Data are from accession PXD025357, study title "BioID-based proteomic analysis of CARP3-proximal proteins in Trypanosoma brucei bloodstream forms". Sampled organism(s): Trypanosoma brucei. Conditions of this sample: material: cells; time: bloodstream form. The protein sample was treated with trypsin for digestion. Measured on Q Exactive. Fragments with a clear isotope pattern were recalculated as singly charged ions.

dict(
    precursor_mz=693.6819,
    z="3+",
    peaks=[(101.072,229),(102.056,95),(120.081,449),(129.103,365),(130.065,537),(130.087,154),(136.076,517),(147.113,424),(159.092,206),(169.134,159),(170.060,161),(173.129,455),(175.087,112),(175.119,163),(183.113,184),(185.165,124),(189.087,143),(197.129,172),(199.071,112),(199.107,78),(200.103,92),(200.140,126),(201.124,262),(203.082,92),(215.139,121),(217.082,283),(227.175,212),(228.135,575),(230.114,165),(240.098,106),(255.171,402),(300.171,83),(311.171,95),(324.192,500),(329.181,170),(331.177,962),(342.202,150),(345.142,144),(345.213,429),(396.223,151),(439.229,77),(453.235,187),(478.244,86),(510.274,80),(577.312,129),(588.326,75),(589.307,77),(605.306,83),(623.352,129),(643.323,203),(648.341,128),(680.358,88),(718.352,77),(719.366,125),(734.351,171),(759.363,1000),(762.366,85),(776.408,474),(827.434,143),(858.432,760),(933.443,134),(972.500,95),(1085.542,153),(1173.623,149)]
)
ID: VQTSPSGTFPTSLGAAVATMR
Estimated probability: 85%
Mods: none | Formula: C89H147N25O30S | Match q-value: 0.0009 | Taxon: Trypanosoma brucei | Residues whose order the peaks leave open: V1-Q2, S4-L13, G14-A16, A18-M20
Peak labels: y1+ at 175.119, y4+ at 478.244, y5+ at 577.312, y8+ at 776.408, b2+ at 228.135, b3+ at 329.181, b3-H2O+ at 311.171, a2+ at 200.140, immonium Q at 101.072, immonium F at 120.081